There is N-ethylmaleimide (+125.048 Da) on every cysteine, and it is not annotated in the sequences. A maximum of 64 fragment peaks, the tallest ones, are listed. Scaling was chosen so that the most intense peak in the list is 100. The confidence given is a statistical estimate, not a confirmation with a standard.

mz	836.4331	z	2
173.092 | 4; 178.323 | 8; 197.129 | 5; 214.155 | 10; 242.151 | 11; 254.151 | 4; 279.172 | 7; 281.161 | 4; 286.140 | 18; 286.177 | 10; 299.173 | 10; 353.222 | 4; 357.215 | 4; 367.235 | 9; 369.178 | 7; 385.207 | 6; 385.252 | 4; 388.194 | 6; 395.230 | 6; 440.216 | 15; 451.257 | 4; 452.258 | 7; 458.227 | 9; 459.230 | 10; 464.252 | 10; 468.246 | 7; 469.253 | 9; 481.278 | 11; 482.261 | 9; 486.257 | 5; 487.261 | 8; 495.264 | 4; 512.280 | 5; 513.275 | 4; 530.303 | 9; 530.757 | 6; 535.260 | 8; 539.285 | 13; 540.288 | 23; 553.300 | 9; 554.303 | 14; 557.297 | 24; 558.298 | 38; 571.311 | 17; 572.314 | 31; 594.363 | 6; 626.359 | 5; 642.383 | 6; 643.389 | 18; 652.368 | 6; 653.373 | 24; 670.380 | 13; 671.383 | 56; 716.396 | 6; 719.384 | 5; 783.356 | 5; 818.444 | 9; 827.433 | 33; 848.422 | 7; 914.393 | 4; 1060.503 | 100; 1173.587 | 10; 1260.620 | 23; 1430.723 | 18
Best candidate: QLGLSIPDEAIEQMK
Posterior probability: 99%
Intensity explained: 34%; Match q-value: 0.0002; Observed mass: 1670.852 Da; Stretches of unproven order: Q1-L2, P7-D8, A10-I11, E12-K15
Fragment matches:
- 535.260: y4
- 719.384: y6
- 848.422: y7
- 1060.503: y9
- 530.757: y9 2+
- 1173.587: y10
- 1260.620: y11
- 1430.723: y13
- 242.151: b2
- 299.173: b3
- 281.161: b3-H2O
- 395.230: b4-NH3
- 481.278: b5-H2O
- 482.261: b5-NH3
- 594.363: b6-H2O
- 214.155: a2
- 827.433: parent-H2O 2+

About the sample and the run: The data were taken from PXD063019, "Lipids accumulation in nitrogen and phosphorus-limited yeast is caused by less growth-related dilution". The study's record names Yarrowia lipolytica and Rhodotorula toruloides. Experimental condition: strain: IFO0880; material: cells; method: label-free data-dependent acquisition, Orbitrap Fusion Lumos. The protein sample was treated with trypsin for digestion. Fragmentation: HCD.